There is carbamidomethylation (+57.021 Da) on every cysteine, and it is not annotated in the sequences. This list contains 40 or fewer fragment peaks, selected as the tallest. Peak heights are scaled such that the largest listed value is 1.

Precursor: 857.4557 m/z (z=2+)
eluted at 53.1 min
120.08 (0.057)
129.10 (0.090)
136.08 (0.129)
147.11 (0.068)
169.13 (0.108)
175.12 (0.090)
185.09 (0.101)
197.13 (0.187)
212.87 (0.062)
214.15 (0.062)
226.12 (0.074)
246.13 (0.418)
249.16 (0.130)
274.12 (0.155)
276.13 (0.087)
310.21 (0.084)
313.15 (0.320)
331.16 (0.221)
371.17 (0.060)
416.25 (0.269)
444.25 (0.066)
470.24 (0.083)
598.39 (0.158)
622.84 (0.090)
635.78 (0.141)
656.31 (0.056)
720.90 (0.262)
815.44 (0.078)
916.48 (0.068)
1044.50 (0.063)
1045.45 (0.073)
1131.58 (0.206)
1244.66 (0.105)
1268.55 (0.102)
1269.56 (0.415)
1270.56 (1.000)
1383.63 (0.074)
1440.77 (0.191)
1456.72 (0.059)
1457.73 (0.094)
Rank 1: CLPVISAENWKPATK
ID confidence: very likely, 90%
Mods: only the fixed ones
Elemental formula: C77H124N20O22S
Error: +2.8 ppm
Bonds covered: 6 of 14
Precursor neutral mass: 1712.897 Da
Termini: one end was not made by the enzyme
Order taken from the database: C1-L2, S6-K11, P12-T14
Annotated peaks: 147.11 is y1 +K, 416.25 is y4 +PAT, 1131.58 is y10, 1244.66 is y11 +I, 622.84 is y11²⁺, 1440.77 is y13 +PV, 720.90 is y13²⁺, 274.12 is b2 +CL, 371.17 is b3 +P, 470.24 is b4 +V, 129.10 is y1-H2O, 246.13 is a2, 310.21 is LPV internal

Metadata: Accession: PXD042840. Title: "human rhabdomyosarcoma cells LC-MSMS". organism=Homo sapiens. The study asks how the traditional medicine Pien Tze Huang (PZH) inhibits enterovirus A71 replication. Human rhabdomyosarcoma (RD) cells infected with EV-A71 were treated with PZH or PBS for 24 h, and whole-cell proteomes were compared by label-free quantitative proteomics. Sample conditions: strain: RD cell line; EV-A71 strain H; material: cells; medium: DMEM with 2% FBS; treatment: EV-A71 infection + vehicle (PBS); dose: MOI 0.01; time: 24 h. The digesting enzyme was trypsin. The fragmentation method was HCD, and the measurements were made on Q Exactive HF.